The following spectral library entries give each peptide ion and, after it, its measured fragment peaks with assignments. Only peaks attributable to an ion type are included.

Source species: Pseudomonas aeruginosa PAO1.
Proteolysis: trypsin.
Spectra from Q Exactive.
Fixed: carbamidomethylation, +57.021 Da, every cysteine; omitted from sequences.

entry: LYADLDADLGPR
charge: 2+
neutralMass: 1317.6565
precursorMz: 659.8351
No.;mass;RA;Annotation
1;136.076;736;Imm-Y
2;175.119;140;y1
3;207.113;56;int. YA-CO
4;235.108;46;int. YA
5;249.159;999;a2
6;268.165;49;int. LGP
7;272.172;70;y2
8;277.155;378;b2
9;329.193;94;y3
10;348.191;53;b3
11;350.134;87;int. YAD
12;442.277;275;y4
13;463.218;80;b4
14;557.304;63;y5
15;628.342;232;y6
16;743.369;433;y7
17;856.452;316;y8
18;971.480;435;y9
19;1042.515;916;y10
20;1205.580;97;y11
//
Confidence in the match: near certain